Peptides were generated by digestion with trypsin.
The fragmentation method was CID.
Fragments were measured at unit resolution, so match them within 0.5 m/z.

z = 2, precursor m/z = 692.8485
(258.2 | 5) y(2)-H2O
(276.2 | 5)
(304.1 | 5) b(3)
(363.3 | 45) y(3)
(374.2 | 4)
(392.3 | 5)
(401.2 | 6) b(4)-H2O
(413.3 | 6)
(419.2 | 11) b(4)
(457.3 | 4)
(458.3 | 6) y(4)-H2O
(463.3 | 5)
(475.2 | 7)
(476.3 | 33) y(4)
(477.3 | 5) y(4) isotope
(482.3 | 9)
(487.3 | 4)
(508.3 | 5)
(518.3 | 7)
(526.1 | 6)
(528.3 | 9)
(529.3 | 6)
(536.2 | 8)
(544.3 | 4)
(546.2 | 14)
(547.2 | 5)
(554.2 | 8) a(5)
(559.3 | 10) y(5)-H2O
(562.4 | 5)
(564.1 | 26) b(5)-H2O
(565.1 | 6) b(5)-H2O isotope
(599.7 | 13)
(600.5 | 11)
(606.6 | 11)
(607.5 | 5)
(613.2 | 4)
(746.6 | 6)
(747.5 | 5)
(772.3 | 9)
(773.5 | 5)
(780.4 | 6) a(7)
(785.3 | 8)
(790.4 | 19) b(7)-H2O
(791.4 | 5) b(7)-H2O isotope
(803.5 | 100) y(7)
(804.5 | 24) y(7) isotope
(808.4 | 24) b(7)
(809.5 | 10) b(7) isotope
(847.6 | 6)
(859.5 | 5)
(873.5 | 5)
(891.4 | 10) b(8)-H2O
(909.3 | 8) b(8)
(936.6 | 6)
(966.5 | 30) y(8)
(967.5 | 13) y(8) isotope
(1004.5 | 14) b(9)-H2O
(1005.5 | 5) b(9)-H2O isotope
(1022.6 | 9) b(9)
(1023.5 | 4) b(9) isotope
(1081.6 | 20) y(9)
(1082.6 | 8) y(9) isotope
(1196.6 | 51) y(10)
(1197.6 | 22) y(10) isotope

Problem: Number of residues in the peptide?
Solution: 12 residues in total.

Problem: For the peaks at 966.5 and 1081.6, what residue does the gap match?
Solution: Between the peaks lies a gap of 115.1, matching aspartate (D), for which the residue mass is 115.0.

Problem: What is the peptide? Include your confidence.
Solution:
1) TSDDYLLTLSEK [almost certain, 99%]

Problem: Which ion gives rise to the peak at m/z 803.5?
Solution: m/z 803.5: y(7), the last 7 residues (LLTLSEK), charge 1+.

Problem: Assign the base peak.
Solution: The peak at m/z 803.5 is assigned to y(7), which represents the last 7 residues (LLTLSEK), charge 1+.